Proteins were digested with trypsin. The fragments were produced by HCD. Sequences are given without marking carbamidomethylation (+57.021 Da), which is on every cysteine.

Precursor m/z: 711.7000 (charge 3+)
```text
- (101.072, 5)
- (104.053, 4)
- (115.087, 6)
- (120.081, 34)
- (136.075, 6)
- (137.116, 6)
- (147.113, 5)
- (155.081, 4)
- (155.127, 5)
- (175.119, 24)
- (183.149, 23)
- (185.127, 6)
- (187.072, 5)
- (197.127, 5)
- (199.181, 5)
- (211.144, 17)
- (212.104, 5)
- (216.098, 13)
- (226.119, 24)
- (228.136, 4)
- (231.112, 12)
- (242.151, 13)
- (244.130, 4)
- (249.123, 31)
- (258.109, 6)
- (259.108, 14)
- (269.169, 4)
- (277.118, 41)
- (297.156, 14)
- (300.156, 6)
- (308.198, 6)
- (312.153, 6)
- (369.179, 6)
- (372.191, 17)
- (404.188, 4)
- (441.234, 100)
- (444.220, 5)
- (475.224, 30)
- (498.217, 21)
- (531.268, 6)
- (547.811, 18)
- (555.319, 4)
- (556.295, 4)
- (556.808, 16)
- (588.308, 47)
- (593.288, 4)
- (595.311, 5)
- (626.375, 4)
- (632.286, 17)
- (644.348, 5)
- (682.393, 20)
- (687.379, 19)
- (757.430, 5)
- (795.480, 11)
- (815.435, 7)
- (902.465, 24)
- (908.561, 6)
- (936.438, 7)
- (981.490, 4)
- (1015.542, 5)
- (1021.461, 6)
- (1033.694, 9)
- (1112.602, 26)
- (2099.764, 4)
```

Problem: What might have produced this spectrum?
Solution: EFIPQAFGMPLSQVIANDR 0.99

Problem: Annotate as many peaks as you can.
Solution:
588.308,y5
277.118,b2
120.081,F immonium
249.123,a2
475.224,y4
1112.602,y10
902.465,y8
226.119,PQ internal
175.119,y1
183.149,IP-CO internal
687.379,y6
211.144,IP internal
372.191,b3-H2O
632.286,PQAFGM internal
556.808,y10²⁺
259.108,b2-H2O
297.156,PQA internal
216.098,SQ internal
815.435,y7
185.127,IA internal
1015.542,y9
101.072,Q immonium
444.220,PQAF internal
404.188,y3
104.053,M immonium
228.136,QV internal

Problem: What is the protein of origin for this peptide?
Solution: Rho GTPase-activating protein 6 (ARHGAP6, O43182), residues 274 to 292.